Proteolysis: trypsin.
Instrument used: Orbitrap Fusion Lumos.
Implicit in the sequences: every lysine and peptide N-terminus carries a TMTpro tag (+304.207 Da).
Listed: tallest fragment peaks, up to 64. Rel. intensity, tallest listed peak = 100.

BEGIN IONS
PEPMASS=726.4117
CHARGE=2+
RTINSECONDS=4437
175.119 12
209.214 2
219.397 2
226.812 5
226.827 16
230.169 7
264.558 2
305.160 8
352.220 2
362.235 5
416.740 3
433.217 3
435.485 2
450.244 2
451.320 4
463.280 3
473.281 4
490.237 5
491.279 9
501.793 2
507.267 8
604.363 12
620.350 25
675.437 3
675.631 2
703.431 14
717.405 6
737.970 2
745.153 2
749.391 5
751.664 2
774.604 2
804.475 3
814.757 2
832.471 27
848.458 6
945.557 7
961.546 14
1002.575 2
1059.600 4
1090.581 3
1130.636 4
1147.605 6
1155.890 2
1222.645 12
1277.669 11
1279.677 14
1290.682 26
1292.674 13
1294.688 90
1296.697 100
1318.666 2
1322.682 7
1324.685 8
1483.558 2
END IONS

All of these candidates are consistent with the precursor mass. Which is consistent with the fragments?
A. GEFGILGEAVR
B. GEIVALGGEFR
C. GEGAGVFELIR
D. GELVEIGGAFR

Best fit: D

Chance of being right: 99%
Annotated peaks: y1 = 175.119 | y4 = 450.244 | y5 = 507.267 | y6 = 620.350 | y7 = 749.391 | y8 = 848.458 | y9 = 961.546 | y10 = 1090.581 | b1 = 362.235 | b2 = 491.279 | b3 = 604.363 | b4 = 703.431 | b5 = 832.471 | b6 = 945.557 | b7 = 1002.575 | b8 = 1059.600 | b9 = 1130.636 | y2-NH3 = 305.160 | y4-NH3 = 433.217 | y5-NH3 = 490.237 | a2 = 463.280 | a4 = 675.437 | a5 = 804.475 | precursor-H2O++ = 717.405